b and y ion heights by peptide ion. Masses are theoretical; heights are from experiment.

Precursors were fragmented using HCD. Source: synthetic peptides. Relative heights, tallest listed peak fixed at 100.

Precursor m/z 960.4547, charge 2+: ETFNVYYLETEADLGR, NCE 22
1. 1329.632|100 y11
2. 1166.569|63 y10
3. 591.277|59 b5
4. 1003.505|53 y9
5. 890.421|46 y8
6. 761.379|33 y7
7. 492.209|18 b4
8. 232.140|18 y2
9. 531.289|18 y5
10. 754.341|18 b6
11. 660.331|16 y6
12. 460.251|14 y4
13. 345.224|12 y3
14. 917.404|11 b7
15. 1428.701|11 y12
16. 1030.488|10 b8
17. 1542.743|7 y13
18. 845.410|6 y14++
19. 1159.531|6 b9
20. 231.098|4 b2
21. 378.166|4 b3
22. 175.119|3 y1
23. 1689.812|3 y14
24. 1260.578|2 b10
25. 1575.685|2 b13
26. 665.320|2 y11++
27. 771.875|2 y13++
28. 1389.621|2 b11
29. 1460.658|1 b12
30. 1688.769|1 b14
31. 895.933|1 y15++
32. 714.854|1 y12++

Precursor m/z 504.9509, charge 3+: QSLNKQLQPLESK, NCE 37
1. 573.324|100 y5
2. 234.145|53 y2
3. 147.113|25 y1
4. 363.187|25 y3
5. 476.271|19 y4
6. 571.320|15 b5
7. 287.166|10 y5++
8. 814.467|8 y7
9. 216.098|4 b2
10. 443.225|4 b4
11. 812.462|3 b7
12. 640.354|3 b11++
13. 942.525|3 y8
14. 406.735|2 b7++
15. 701.383|2 y6
16. 699.378|2 b6
17. 535.814|2 y9++

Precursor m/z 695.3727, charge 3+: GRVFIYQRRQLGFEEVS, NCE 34
1. 935.994|100 y15++
2. 886.460|93 y14++
3. 106.050|81 y1
4. 205.118|58 y2
5. 875.979|58 b14++
6. 940.500|57 b15++
7. 214.130|48 b2
8. 588.841|29 b9++
9. 573.351|28 b5
10. 811.457|22 b13++
11. 1064.537|20 y9
12. 812.926|20 y13++
13. 510.791|19 b8++
14. 737.923|18 b12++

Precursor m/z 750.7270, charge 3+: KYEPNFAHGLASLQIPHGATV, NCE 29
1. 581.304|100 y6
2. 522.749|62 b9++
3. 915.487|38 y18++
4. 579.291|36 b10++
5. 494.238|35 b8++
6. 614.809|34 b11++
7. 778.896|33 b14++
8. 110.071|30 imm(H)
9. 421.208|24 b3
10. 850.409|24 b7
11. 1061.539|21 y20++
12. 835.438|20 b15++
13. 1022.563|19 y10
14. 658.325|18 b12++
15. 1093.600|18 y11
16. 700.886|16 y14++
17. 694.388|16 y7
18. 822.447|15 y8
19. 484.251|15 y5
20. 1263.706|13 y13
21. 980.008|13 y19++
22. 292.166|12 b2
23. 714.867|10 b13++
24. 935.531|8 y9
25. 219.134|6 y2
26. 987.468|6 b8
27. 1206.684|5 y12
28. 952.494|4 b17++
29. 118.086|4 y1
30. 736.404|4 y15++
31. 1016.524|3 b19++
32. 1044.490|2 b9
33. 1400.765|2 y14

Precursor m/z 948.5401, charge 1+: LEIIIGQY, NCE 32
1. 356.218|100 b3
2. 243.134|59 b2
3. 469.302|39 b4
4. 367.161|6 y3
5. 480.245|5 y4
6. 310.140|5 y2
7. 582.386|3 b5
8. 593.329|2 y5
9. 639.408|1 b6
10. 182.081|1 y1
11. 706.413|1 y6
12. 767.466|1 b7

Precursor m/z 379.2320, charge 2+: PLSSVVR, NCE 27
1. 547.320|100 y5
2. 660.404|44 y6
3. 211.144|18 b2
4. 175.119|9 y1
5. 460.288|9 y4
6. 298.176|4 b3
7. 373.256|2 y3

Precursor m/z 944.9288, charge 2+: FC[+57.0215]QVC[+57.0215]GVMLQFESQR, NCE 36
1. 1354.624|100 y11
2. 1038.504|82 y8
3. 308.106|81 b2
4. 1194.594|75 y10
5. 436.165|54 b3
6. 390.210|45 y3
7. 794.379|39 y6
8. 907.463|39 y7
9. 666.321|37 y5
10. 175.119|30 y1
11. 1453.693|30 y12
12. 519.252|19 y4
13. 1137.572|18 y9
14. 535.233|11 b4
15. 1581.751|9 y13
16. 303.178|9 y2

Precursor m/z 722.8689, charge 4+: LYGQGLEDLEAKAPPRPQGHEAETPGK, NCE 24
1. 871.440|100 y25+++
2. 809.747|29 y23+++
3. 277.155|25 b2
4. 925.795|17 y26+++
5. 694.856|11 b13++
6. 750.881|9 y14++
7. 753.045|6 y21+++
8. 852.433|6 y24+++
9. 301.187|6 y3
10. 786.400|5 y15++
11. 334.176|5 b3
12. 462.235|5 b4
13. 790.740|3 y22+++
14. 402.235|2 y4
15. 653.829|2 y12++
16. 710.031|2 y20+++
17. 671.689|2 y19+++
18. 850.447|2 y16++
19. 1064.543|2 y20++
20. 590.980|2 y17+++
21. 702.355|2 y13++
22. 950.487|1 y18++
23. 876.410|1 b8
24. 1129.064|1 y21++
25. 147.113|1 y1
26. 633.994|1 y18+++
27. 659.338|1 b12++
28. 519.256|1 b5
29. 761.383|1 b7
30. 632.340|1 b6
31. 567.301|1 y16+++